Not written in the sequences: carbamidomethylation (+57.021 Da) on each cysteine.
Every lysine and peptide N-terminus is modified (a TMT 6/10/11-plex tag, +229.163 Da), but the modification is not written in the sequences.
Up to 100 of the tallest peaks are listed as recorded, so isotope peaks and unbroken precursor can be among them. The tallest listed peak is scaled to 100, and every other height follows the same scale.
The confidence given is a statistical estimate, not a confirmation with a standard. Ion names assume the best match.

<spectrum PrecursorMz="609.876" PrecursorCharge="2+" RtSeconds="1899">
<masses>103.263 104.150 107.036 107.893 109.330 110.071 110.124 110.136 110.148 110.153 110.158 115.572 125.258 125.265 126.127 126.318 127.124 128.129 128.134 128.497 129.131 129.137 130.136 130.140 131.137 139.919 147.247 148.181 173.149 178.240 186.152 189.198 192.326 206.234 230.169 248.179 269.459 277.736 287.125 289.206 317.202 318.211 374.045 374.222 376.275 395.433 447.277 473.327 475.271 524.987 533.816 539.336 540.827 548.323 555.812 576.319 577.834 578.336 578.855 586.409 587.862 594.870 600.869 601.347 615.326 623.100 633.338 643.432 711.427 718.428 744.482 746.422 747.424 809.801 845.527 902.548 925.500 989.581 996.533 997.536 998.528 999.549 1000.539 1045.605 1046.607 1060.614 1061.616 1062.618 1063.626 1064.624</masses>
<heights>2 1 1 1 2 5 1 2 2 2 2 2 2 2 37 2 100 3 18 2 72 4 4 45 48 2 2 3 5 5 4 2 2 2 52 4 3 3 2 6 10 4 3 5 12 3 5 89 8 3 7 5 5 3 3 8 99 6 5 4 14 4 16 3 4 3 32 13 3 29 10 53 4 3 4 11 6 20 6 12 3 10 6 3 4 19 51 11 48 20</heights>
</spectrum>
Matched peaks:
* 376.275 = y1 +K
* 473.327 = y2 +P
* 586.409 = y3 +L
* 643.432 = y4 +G
* 744.482 = y5 +T
* 845.527 = y6 +T
* 902.548 = y7 +G
* 317.202 = b1 +S
* 374.222 = b2 +G
* 475.271 = b3 +T
* 576.319 = b4 +T
* 633.338 = b5 +G
* 746.422 = b6 +L
* 615.326 = b5-H2O
* 289.206 = a1
* 447.277 = a3
* 548.323 = a4
* 718.428 = a6
* 600.869 = prec-H2O^2
* 230.169 = whole tag
* 126.127 = reporter
* 127.124 = reporter
* 128.129 = reporter
* 128.134 = reporter
* 129.131 = reporter
* 129.137 = reporter
* 130.136 = reporter
* 130.140 = reporter
* 131.137 = reporter
* 747.424 = b6 13C
Likeliest peptide: SGTTGLPK
Match confidence: secure, 98%
PTMs: only the fixed ones | Chemical formula: C48[13C]8H97N11[15N]2O16 | Calculated mass: 1217.7385 Da | Explained intensity: 61% | Bond coverage: 7 of 7 | Observed mass: 1217.737 Da | Specificity: one end was not made by the enzyme

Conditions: The sample material stems from Felis catus. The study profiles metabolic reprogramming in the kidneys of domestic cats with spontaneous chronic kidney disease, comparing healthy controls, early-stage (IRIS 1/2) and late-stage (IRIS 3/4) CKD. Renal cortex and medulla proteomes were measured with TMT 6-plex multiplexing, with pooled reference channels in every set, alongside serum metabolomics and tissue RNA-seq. Conditions of this sample: material: kidney cortex. The sample was digested using trypsin. The instrument was Orbitrap Fusion Lumos.